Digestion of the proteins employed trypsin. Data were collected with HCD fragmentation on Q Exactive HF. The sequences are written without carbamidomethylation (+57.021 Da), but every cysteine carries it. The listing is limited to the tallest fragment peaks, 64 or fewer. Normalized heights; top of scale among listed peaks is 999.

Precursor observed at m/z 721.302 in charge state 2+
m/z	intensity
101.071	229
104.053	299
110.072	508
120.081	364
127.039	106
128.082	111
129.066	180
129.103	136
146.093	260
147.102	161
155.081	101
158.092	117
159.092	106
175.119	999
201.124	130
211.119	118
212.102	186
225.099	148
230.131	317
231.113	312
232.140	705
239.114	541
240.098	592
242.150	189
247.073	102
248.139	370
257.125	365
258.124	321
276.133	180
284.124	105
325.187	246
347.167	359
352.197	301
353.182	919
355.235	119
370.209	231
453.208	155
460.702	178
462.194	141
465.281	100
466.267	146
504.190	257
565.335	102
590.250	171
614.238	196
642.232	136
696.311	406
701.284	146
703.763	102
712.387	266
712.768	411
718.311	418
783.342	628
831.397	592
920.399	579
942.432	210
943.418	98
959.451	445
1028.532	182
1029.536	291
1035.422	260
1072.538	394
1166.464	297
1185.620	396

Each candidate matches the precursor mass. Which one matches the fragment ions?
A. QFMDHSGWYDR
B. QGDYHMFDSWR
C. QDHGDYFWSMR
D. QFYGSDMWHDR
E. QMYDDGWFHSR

A = QFMDHSGWYDR.

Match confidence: secure
Annotation: 101.071 [a1]; 104.053 [imm(M)]; 110.072 [imm(H)]; 120.081 [imm(F)]; 158.092 [y1-NH3]; 159.092 [imm(W)]; 175.119 [y1]; 248.139 [a2]; 258.124 [b2-H2O]; 276.133 [b2]; 453.208 [y3]; 460.702 [y7^2]; 504.190 [b4-H2O]; 642.232 [b5-NH3]; 696.311 [y5]; 783.342 [y6]; 920.399 [y7]; 1035.422 [y8]; 1166.464 [y9]
Likely co-fragmented peptide: QQLLQLQQDDGR (2+), giving 232.140 [y2]; 257.125 [b2]; 347.167 [y3]; 370.209 [b3]; 462.194 [y4]; 590.250 [y5]; 718.311 [y6]; 831.397 [y7]; 959.451 [y8]; 1072.538 [y9]; 1185.620 [y10]